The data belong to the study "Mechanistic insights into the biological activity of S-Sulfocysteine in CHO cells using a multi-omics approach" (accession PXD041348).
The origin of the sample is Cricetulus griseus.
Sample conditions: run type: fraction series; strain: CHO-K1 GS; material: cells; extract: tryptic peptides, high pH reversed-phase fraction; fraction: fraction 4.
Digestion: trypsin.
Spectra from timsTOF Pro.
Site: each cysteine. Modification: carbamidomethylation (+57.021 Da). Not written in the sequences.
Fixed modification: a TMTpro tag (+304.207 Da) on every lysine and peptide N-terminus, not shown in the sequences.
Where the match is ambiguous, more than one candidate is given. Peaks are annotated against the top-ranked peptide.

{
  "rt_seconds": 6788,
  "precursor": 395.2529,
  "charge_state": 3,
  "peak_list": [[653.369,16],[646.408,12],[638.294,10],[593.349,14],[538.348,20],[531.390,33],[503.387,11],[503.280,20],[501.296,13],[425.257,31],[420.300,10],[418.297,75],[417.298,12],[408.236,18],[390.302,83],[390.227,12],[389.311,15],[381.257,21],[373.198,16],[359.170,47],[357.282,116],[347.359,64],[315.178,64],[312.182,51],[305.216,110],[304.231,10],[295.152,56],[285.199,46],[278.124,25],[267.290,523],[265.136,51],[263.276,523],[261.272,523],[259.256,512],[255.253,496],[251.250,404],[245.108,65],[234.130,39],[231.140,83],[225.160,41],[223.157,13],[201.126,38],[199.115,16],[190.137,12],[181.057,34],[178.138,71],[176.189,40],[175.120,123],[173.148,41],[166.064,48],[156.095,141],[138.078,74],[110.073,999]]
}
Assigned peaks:
| m/z | ion |
|---|---|
| 175.120 | y1 |
| 312.182 | y2 |
| 425.257 | y3 |
| 538.348 | y4 |
| 653.369 | y5 |
| 418.297 | b1 |
| 531.390 | b2 |
| 646.408 | b3 |
| 295.152 | y2-NH3 |
| 408.236 | y3-NH3 |
| 390.302 | a1 |
| 503.387 | a2 |
| 110.073 | immonium H |
| 305.216 | whole tag |
Best match: LLDILHR
Posterior probability: 98%
Runners-up: none close
Molecular formula: C48[13C]7H95N13[15N]2O13 | Monoisotopic mass: 1182.7409 Da | Error: -3.4 ppm | Bond coverage: 6 of 6 | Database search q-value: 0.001 | Residues the ladder does not order: none